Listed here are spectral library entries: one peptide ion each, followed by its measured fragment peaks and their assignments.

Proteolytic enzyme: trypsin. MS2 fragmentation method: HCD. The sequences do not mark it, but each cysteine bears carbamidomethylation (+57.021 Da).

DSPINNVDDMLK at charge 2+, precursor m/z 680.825
m/z 1146.607 (I 1000)
m/z 186.124 (I 657)
m/z 948.444 (I 520) y8
m/z 199.180 (I 433)
m/z 1133.585 (I 373)
m/z 579.794 (I 365) y10^2+
m/z 227.175 (I 339)
m/z 798.465 (I 332)
m/z 1020.502 (I 290)
m/z 214.118 (I 279)
m/z 1059.575 (I 277)
m/z 945.533 (I 267)
m/z 685.381 (I 247)
m/z 684.378 (I 245)
m/z 797.462 (I 235)
m/z 183.149 (I 232)
m/z 442.277 (I 222)
m/z 836.381 (I 206)
m/z 1145.604 (I 203)
m/z 556.320 (I 186)
m/z 707.339 (I 160)
m/z 834.402 (I 131) y7
m/z 1061.528 (I 130) y9
m/z 621.291 (I 121) y5
m/z 340.259 (I 117)
m/z 1129.582 (I 110)
m/z 944.530 (I 105)
m/z 282.108 (I 102) b3-H2O
m/z 298.212 (I 98)
m/z 232.140 (I 94)
m/z 1158.580 (I 93) y10
m/z 169.097 (I 87)
m/z 202.082 (I 83)
m/z 211.144 (I 83)
m/z 411.296 (I 80)
m/z 720.359 (I 80) y6
m/z 147.113 (I 77) y1
m/z 1058.573 (I 77)
m/z 349.151 (I 69)
m/z 571.281 (I 67) y10-NH3^2+
m/z 325.187 (I 66)
m/z 723.425 (I 66)
m/z 562.262 (I 63)
m/z 636.302 (I 62)
m/z 931.418 (I 62) y8-NH3
m/z 175.071 (I 61) a2
m/z 506.264 (I 61) y4
m/z 185.128 (I 60)
m/z 141.102 (I 59)
m/z 175.119 (I 58)
m/z 507.261 (I 57)
m/z 391.237 (I 57) y3
m/z 129.102 (I 56) y1-H2O
m/z 851.484 (I 54)
m/z 159.092 (I 54)
m/z 301.151 (I 48)
m/z 260.197 (I 44) y2
m/z 1128.586 (I 44)
m/z 157.133 (I 44)
m/z 379.201 (I 43)
m/z 300.119 (I 42) b3
m/z 283.140 (I 38)
m/z 178.321 (I 37)
m/z 127.087 (I 36)
Match confidence: secure, 99%

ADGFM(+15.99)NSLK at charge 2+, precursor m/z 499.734
m/z 608.307 (I 1000) y5
m/z 812.396 (I 978) y7
m/z 178.315 (I 887)
m/z 748.398 (I 746) y7-CH4SO
m/z 147.113 (I 729) y1
m/z 141.066 (I 640)
m/z 178.322 (I 633)
m/z 758.415 (I 596)
m/z 187.071 (I 521) b2
m/z 159.076 (I 494) a2
m/z 345.156 (I 457)
m/z 546.262 (I 456)
m/z 645.331 (I 439)
m/z 544.308 (I 380) y5-CH4SO
m/z 491.277 (I 361)
m/z 129.102 (I 339) y1-H2O
m/z 177.102 (I 334)
m/z 130.086 (I 289) y1-NH3
m/z 927.423 (I 288) y8
m/z 120.081 (I 284) imm. F
m/z 755.374 (I 281) y6
m/z 300.191 (I 269)
m/z 461.272 (I 254) y4
m/z 110.071 (I 248)
m/z 431.236 (I 233)
m/z 599.292 (I 213)
m/z 863.428 (I 205) y8-CH4SO
m/z 214.155 (I 192)
m/z 347.229 (I 178) y3
m/z 136.076 (I 177)
m/z 691.376 (I 175) y6-CH4SO
m/z 378.192 (I 168) y6^2+
m/z 196.144 (I 162)
m/z 175.119 (I 160)
m/z 260.196 (I 159) y2
m/z 731.379 (I 157)
m/z 385.256 (I 150)
m/z 115.086 (I 146)
m/z 197.128 (I 138)
m/z 148.506 (I 134)
m/z 244.093 (I 134) b3
m/z 148.510 (I 123)
m/z 171.149 (I 120)
m/z 909.412 (I 120) y8-H2O
m/z 274.118 (I 117)
m/z 209.103 (I 113)
m/z 225.073 (I 104)
m/z 157.134 (I 100)
m/z 406.702 (I 99) y7^2+
m/z 226.082 (I 98) b3-H2O
m/z 218.150 (I 95)
m/z 205.096 (I 95)
m/z 553.206 (I 89)
m/z 185.164 (I 88)
m/z 224.139 (I 86)
m/z 822.379 (I 86)
m/z 363.166 (I 86)
m/z 169.097 (I 84)
m/z 262.085 (I 78)
m/z 681.430 (I 78)
m/z 845.417 (I 76)
m/z 326.202 (I 73)
m/z 551.317 (I 71)
m/z 193.097 (I 70)
Match confidence: secure, 98%

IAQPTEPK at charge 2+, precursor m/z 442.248
m/z 571.308 (I 1000) y5
m/z 244.165 (I 736) y2
m/z 101.071 (I 383) imm. Q
m/z 157.133 (I 374) a2
m/z 129.102 (I 358) y1-H2O
m/z 770.404 (I 334) y7
m/z 682.341 (I 266) y6-NH3
m/z 185.128 (I 263) b2
m/z 665.303 (I 257)
m/z 341.182 (I 223) y6-H2O^2+
m/z 310.140 (I 205) internal PTE-H2O
m/z 147.113 (I 175) y1
m/z 681.356 (I 170) y6-H2O
m/z 178.317 (I 162)
m/z 642.393 (I 151)
m/z 120.081 (I 149)
m/z 355.197 (I 145) y3-H2O
m/z 328.150 (I 122) internal PTE
m/z 191.118 (I 122)
m/z 438.198 (I 117)
m/z 200.103 (I 110) internal AQ
m/z 226.155 (I 103) y2-H2O
m/z 110.071 (I 101)
m/z 637.367 (I 96)
m/z 130.086 (I 89) y1-NH3
m/z 578.273 (I 87)
m/z 669.367 (I 87)
m/z 577.273 (I 86)
m/z 474.256 (I 85) y4
m/z 699.367 (I 82) y6
m/z 553.298 (I 72) y5-H2O
m/z 313.187 (I 68) b3
m/z 181.097 (I 66)
m/z 231.097 (I 60) internal TE
m/z 690.357 (I 60)
m/z 136.076 (I 57)
m/z 175.119 (I 56)
m/z 641.271 (I 56)
m/z 373.208 (I 53) y3
m/z 225.098 (I 51)
m/z 183.076 (I 50)
m/z 319.187 (I 46)
m/z 475.287 (I 44)
m/z 219.113 (I 43)
m/z 735.367 (I 40)
m/z 636.365 (I 39)
m/z 242.186 (I 38)
m/z 304.689 (I 38)
m/z 305.190 (I 38)
m/z 753.378 (I 37) y7-NH3
m/z 731.368 (I 37)
m/z 348.130 (I 36)
m/z 286.158 (I 36) y5^2+
m/z 202.155 (I 35)
m/z 754.354 (I 35)
m/z 148.508 (I 35)
m/z 637.304 (I 35)
m/z 169.061 (I 34)
m/z 415.229 (I 33)
m/z 143.118 (I 33)
m/z 666.356 (I 32)
m/z 420.240 (I 32)
m/z 318.686 (I 31)
m/z 335.187 (I 31)
Match confidence: secure, 99%